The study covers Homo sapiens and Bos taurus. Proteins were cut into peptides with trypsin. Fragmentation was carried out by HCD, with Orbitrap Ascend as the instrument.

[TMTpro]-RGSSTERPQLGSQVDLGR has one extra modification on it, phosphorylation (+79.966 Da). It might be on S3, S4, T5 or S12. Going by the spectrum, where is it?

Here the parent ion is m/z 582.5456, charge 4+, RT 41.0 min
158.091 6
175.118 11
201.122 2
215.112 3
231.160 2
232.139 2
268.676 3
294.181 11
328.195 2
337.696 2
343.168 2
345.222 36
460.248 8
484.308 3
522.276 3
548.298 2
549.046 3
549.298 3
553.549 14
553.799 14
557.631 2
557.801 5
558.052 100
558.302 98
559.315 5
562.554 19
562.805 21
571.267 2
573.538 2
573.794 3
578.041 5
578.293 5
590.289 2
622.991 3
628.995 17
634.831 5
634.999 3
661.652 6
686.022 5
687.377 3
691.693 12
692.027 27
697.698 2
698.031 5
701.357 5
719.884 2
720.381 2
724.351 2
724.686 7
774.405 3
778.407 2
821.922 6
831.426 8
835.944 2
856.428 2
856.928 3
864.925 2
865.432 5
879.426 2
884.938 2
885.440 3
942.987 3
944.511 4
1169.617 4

There is a fit between b3(2+) at 343.168 and y15(2+) at 821.922 and S3, and none between b3(2+) at 343.168 and y15(2+) at 821.922 and S4. What is seen for b3(2+) at 343.168, y14(2+) at 778.407 and y15(2+) at 821.922 fits S3 and does not fit T5. There is a fit between y15(2+) at 821.922, y8 at 831.426 and y11 at 1169.617 and S3, and none between y15(2+) at 821.922, y8 at 831.426 and y11 at 1169.617 and S12. Result: site S3, [TMTpro]-RGS[Phospho]STERPQLGSQVDLGR.

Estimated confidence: 98%
Peaks accounted for: 158.091 = y1-NH3 | 175.118 = y1 | 215.112 = y2-NH3 | 231.160 = b1(2+) | 232.139 = y2 | 294.181 = b3-H3PO4(2+) | 328.195 = y3-NH3 | 337.696 = b4-H3PO4(2+) | 343.168 = b3(2+) | 345.222 = y3 | 460.248 = y4 | 558.052 = p-H3PO4(4+) | 558.302 = p-H3PO4(4+) 13C | 559.315 = y5 | 571.267 = b7-NH3(2+) | 578.041 = p-H2O(4+) | 578.293 = p-NH3(4+) | 590.289 = b13(3+) | 661.652 = b15(3+) | 687.377 = y6 | 774.405 = y7 | 778.407 = y14(2+) | 821.922 = y15(2+) | 831.426 = y8 | 835.944 = b13-H3PO4(2+) | 856.428 = y16-H3PO4(2+) | 856.928 = y16-H3PO4(2+) 13C | 884.938 = b13(2+) | 885.440 = b13(2+) 13C | 942.987 = b15-H3PO4(2+) | 944.511 = y9 | 1169.617 = y11